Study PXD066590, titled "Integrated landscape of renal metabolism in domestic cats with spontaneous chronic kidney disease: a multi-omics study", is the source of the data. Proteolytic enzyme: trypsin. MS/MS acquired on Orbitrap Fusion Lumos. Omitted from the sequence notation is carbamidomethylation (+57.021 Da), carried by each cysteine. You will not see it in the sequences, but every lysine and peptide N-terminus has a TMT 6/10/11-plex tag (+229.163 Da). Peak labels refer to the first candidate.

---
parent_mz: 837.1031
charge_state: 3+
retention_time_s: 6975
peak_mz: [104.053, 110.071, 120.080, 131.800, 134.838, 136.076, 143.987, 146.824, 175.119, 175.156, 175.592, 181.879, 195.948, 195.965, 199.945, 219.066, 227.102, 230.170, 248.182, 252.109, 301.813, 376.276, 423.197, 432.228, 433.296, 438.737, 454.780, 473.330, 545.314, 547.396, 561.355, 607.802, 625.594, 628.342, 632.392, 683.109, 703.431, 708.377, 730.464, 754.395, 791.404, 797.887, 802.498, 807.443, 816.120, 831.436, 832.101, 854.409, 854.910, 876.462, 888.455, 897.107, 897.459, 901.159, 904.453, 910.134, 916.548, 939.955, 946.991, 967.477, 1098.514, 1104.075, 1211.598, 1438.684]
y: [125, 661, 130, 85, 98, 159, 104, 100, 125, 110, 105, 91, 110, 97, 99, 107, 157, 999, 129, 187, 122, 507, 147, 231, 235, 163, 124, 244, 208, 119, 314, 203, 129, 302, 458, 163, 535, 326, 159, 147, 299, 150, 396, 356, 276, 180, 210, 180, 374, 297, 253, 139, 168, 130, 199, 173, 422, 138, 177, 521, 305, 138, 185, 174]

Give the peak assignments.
{"104.053": "M immonium", "110.071": "H immonium", "136.076": "Y immonium", "230.170": "whole tag", "252.109": "int(HN)", "376.276": "y1", "432.228": "b2", "433.296": "y2", "545.314": "b3", "561.355": "y3", "632.392": "y4", "703.431": "y5", "708.377": "b4", "802.498": "y6", "807.443": "b5", "831.436": "parent-NH3+++", "854.409": "b13++", "916.548": "y7", "967.477": "b6", "1098.514": "b7", "1211.598": "b8", "1438.684": "b11-H2O"}

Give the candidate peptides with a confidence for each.
SDIYVCMISSAHNVAAQGK
Conf.: near certain

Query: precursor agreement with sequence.
Theory gives m/z 837.1030; the error is then +0.2 ppm.

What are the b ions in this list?
b2, b3, b4, b5, b6, b7, b8 and b13.

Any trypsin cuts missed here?
No missed cleavages.